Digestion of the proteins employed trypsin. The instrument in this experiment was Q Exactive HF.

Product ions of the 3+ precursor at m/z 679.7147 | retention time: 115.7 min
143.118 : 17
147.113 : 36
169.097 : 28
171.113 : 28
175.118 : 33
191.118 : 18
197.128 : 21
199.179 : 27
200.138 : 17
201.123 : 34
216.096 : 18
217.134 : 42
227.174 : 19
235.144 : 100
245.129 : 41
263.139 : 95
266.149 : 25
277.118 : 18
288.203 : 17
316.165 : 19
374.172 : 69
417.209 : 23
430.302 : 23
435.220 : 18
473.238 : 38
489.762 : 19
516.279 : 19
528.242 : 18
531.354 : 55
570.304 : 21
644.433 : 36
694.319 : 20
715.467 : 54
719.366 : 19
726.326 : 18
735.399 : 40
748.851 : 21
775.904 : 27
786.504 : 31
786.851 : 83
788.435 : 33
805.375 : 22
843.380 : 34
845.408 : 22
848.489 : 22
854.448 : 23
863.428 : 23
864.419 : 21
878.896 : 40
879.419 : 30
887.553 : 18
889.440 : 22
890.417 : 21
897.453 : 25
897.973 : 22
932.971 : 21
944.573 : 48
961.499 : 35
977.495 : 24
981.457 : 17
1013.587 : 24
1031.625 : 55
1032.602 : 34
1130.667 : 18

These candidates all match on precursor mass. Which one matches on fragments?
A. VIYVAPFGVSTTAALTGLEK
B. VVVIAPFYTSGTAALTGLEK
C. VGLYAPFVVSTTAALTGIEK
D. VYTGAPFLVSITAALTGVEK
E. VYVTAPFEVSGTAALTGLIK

VYVTAPFEVSGTAALTGLIK, choice E. b and y ion matches: 1 for A, 1 for B, 1 for C, 3 for D and 11 for E.

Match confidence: 99%
Fragment assignments: [(235.144, "a2"), (263.139, "b2"), (374.172, "internal PFE"), (1031.625, "y11"), (531.354, "y5"), (715.467, "y7"), (944.573, "y10"), (245.129, "b2-H2O"), (473.238, "internal PFEV"), (147.113, "y1"), (644.433, "y6"), (786.504, "y8"), (1013.587, "y11-H2O"), (430.302, "y4"), (417.209, "internal TAPF"), (889.440, "b8-H2O"), (516.279, "b5-H2O"), (316.165, "internal APF"), (435.220, "internal YVTA"), (887.553, "y9"), (1130.667, "y12")]